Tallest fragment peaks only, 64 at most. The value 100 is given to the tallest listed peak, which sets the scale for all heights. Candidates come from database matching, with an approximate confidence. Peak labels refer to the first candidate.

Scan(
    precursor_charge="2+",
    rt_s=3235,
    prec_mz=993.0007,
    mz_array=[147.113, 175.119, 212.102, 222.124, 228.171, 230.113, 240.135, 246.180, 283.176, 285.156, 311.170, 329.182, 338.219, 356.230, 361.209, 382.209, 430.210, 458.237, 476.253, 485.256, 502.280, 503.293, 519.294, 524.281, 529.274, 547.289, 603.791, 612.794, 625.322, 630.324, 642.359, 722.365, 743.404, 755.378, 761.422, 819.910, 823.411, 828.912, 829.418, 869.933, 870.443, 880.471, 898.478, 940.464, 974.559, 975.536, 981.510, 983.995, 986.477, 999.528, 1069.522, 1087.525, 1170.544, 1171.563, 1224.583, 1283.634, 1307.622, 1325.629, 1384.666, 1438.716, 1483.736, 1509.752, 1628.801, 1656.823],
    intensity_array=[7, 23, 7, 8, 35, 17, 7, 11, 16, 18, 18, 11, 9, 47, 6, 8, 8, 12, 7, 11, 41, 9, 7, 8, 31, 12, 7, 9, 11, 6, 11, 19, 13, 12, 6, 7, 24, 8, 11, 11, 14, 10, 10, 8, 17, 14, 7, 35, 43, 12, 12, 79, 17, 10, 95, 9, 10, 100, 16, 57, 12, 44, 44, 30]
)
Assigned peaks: y11+ 1325.629; y10+ 1224.583; y9+ 1087.525; y12+ 1438.716; y13+ 1509.752; y8+ 986.477; y4+ 502.280; prec-H2O++ 983.995; b6-H2O+ 529.274; y14+ 1656.823; y7+ 823.411; y1+ 175.119; y6+ 722.365; b4-H2O+ 311.170; b3+ 230.113; y15-NH3++ M+1 870.443; b8-H2O+ 743.404; b5-H2O+ 458.237; b10+ 999.528; y13++ 755.378; b14+ 1483.736; y9-H2O+ 1069.522; b6+ 547.289; y14++ M+1 829.418; y15-NH3++ 869.933; b7-H2O+ 642.359; y4-NH3+ 485.256; b4+ 329.182; b9-H2O+ 880.471; y11-H2O+ 1307.622; b9+ 898.478; y10++ 612.794; y14++ 828.912; b10-H2O+ 981.510; y10-H2O++ 603.791; b3-H2O+ 212.102; a6+ 519.294; b5+ 476.253; y14-H2O++ 819.910; b8+ 761.422
Suggested sequence: AGTVFALTHTYTGYPMVR
ID confidence: secure, 99%
Also possible: nothing close
Calculated mass: 1983.9877 Da
Bonds covered: 12 of 17
Precursor neutral mass: 1983.987 Da
Order not fixed by the main ion series: A1-T3, G13-Y14, P15-V17
Probable second peptide in the scan: VKQPFTLTESLDTYDVK [z=2] - y1+ 147.113; b2+ 228.171; y2+ 246.180; b3+ 356.230; y3+ 361.209; y5+ 625.322; y8+ 940.464; y11+ 1283.634; y14+ 1628.801

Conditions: The biological material was derived from Maribacter sp. MAR_2009_72. Recorded for this sample: strain: MAR_2009_72 (DSM 29384); material: cells; medium: HaHa_100V with 0.3 g/L casamino acids; treatment: galactose; dose: 2 g/L; time: harvest at OD600 0.25. Protein digestion was performed with trypsin. The measurements used Q Exactive HF as the mass spectrometer and HCD for fragmentation.